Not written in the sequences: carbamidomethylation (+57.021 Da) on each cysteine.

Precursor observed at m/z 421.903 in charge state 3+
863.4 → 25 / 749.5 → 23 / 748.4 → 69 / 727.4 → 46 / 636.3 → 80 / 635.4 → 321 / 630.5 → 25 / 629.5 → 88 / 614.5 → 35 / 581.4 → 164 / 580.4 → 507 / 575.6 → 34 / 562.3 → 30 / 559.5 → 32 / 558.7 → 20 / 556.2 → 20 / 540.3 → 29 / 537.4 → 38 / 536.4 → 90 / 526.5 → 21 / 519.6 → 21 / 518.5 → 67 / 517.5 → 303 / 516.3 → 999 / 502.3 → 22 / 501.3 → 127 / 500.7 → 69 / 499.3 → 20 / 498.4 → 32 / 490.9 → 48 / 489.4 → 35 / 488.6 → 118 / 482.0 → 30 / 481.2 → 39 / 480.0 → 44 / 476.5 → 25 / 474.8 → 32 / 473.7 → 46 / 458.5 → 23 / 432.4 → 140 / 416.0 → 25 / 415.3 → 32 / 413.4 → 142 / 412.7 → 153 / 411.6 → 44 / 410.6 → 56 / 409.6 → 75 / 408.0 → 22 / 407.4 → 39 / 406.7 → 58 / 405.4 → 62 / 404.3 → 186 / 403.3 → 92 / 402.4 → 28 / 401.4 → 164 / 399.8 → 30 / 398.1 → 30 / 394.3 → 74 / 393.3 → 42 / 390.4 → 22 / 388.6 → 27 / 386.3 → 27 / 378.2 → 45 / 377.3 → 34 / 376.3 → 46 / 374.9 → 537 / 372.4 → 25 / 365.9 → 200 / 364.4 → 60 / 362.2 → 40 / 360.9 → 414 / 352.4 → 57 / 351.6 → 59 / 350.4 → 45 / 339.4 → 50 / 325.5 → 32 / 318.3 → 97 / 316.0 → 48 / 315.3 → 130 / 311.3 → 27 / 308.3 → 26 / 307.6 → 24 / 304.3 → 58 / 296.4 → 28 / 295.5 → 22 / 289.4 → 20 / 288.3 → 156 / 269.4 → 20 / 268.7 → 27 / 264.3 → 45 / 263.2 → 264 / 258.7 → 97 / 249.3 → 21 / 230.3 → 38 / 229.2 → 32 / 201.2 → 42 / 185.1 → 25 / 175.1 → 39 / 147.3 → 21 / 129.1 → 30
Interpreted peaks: no ion series assigned
Plausible peptides: none found

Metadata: The biological source of the sample is Magallana gigas. Sample conditions: material: gill mitochondria; extract: phosphoprotein-enriched mitochondrial proteins. Digested with trypsin. Fragmentation was carried out by CID. Low-resolution MS/MS; allow 0.5 m/z on fragment masses.